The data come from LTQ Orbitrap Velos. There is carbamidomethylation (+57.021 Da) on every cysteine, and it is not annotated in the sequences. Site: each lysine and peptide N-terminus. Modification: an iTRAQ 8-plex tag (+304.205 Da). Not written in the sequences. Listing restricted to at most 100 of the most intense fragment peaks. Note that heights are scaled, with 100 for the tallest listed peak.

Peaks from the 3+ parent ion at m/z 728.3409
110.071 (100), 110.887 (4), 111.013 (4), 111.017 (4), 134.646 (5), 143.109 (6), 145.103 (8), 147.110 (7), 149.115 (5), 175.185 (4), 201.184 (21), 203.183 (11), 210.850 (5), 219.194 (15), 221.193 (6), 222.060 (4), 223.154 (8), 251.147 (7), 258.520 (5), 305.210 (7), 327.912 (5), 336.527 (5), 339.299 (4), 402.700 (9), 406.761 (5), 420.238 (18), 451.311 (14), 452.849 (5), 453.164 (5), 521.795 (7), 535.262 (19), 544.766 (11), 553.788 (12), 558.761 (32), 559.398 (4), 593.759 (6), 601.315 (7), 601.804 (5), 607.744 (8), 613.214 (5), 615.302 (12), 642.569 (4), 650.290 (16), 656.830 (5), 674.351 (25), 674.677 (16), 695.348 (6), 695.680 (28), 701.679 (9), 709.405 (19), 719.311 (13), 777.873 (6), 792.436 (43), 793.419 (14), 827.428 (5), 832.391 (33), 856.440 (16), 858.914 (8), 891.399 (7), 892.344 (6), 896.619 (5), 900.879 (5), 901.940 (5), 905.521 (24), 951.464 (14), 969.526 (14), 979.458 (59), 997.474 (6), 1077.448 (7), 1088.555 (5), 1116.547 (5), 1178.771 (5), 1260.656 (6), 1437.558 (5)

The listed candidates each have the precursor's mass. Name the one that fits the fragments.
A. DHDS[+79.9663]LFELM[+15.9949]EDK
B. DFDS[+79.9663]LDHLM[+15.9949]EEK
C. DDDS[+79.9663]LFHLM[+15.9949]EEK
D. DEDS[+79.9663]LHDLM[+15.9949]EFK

C, peptide DDDS[+79.9663]LFHLM[+15.9949]EEK. Matched b and y ions: 2 for A, 8 for B, 10 for C and 2 for D.

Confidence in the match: 0.99
Fragment ions: 451.31 is y1+; 709.41 is y3+; 856.44 is y4+; 969.53 is y5+; 553.79 is y6++; 420.24 is b1+; 535.26 is b2+; 650.29 is b3+; 1077.45 is b6+; 607.74 is b7++; 792.44 is y4-CH4SO+; 905.52 is y5-CH4SO+; 1088.56 is y6-H2O+; 521.80 is y6-CH4SO++; 544.77 is y6-H2O++; 719.31 is b4-H3PO4+; 832.39 is b5-H3PO4+; 979.46 is b6-H3PO4+; 1116.55 is b7-H3PO4+; 558.76 is b7-H3PO4++; 615.30 is b8-H3PO4++; 695.68 is prec-H3PO4+++; 223.15 is int(HL-CO); 251.15 is int(HL); 110.07 is H immonium; 305.21 is cleaved tag